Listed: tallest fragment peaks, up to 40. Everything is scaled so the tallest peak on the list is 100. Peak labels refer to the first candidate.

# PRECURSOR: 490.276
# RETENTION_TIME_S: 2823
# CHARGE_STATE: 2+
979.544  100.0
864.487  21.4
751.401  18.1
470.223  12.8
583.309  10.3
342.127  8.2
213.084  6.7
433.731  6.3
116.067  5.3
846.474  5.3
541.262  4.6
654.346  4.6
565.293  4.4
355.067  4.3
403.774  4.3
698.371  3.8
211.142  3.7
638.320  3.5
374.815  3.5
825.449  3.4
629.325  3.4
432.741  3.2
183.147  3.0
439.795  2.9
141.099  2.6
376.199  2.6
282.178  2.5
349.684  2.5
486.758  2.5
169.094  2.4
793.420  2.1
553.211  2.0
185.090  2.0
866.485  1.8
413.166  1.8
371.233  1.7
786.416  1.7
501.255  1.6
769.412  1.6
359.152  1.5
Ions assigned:
y1 +P: 116.067
y6: 698.371
y6++: 349.684
y7 +A: 769.412
y8++ +P: 433.731
b2 +LP: 211.142
b3 +A: 282.178
b7: 751.401
b7++: 376.199
b8 +I: 864.487
b8++: 432.741
y5-H2O: 583.309
b8-H2O: 846.474
a2: 183.147
precursor: 979.544
PDE internal: 342.127
APDE internal: 413.166
PDEK internal: 470.223
Peptide: LPAPDEKIP (confidence 98%)
Mods: none
Share of listed intensity explained: 76%
Bonds covered: 5 of 8
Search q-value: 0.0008
Protein's organism: Oryctolagus cuniculus
Observed mass: 978.537 Da
Stretches of unproven order: P4-K7

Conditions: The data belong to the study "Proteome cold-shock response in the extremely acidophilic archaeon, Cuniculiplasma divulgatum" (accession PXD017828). The sample was obtained from Cuniculiplasma divulgatum. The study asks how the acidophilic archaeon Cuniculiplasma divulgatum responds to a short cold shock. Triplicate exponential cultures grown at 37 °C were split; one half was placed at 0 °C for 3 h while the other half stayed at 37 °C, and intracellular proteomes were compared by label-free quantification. Sample conditions: strain: S5 (JCM 30642T); material: cells; medium: modified DSMZ medium 88. Digestion of the proteins employed trypsin.